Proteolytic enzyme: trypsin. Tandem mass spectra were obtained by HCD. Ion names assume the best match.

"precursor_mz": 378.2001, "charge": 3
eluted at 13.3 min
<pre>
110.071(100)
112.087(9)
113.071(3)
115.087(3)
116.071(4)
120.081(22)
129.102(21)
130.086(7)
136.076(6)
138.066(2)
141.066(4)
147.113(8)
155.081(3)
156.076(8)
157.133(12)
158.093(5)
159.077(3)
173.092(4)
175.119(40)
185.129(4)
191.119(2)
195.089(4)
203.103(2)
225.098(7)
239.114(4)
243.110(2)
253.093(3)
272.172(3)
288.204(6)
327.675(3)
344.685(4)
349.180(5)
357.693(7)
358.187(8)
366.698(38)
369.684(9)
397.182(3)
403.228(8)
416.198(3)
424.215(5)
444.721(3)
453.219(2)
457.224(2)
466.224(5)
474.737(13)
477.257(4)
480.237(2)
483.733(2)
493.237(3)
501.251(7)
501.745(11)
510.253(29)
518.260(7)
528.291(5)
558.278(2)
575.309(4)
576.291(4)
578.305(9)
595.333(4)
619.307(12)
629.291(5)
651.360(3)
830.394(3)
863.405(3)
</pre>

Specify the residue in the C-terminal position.
Residue: arginine (R).

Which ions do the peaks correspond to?
m/z 175.119: y1 +R
m/z 595.333: y4 +TYR
m/z 366.698: y5(2+) +H
m/z 424.215: y6(2+) +D
m/z 474.737: y7(2+) +T
m/z 510.253: y8(2+) +A
m/z 185.129: b2 +IA
m/z 158.093: y1-17
m/z 477.257: y3-17
m/z 578.305: y4-17
m/z 357.693: y5-18(2+)
m/z 358.187: y5-17(2+)
m/z 830.394: y6-17
m/z 466.224: y7-17(2+)
m/z 501.251: y8-18(2+)
m/z 501.745: y8-17(2+)
m/z 157.133: a2
m/z 155.081: internal AT-18
m/z 173.092: internal AT
m/z 225.098: internal DH-28
m/z 239.114: internal HT
m/z 253.093: internal DH
m/z 558.278: internal HTYR
m/z 110.071: imm(H)
m/z 112.087: imm(R-17)
m/z 136.076: imm(Y)

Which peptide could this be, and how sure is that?
1. IATDHTYRR | 99%

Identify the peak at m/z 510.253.
m/z 510.253 represents y8(2+), namely the last 8 residues (ATDHTYRR), charge 2+.

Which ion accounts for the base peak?
The signal at m/z 110.071 corresponds to imm(H), namely the immonium ion of histidine.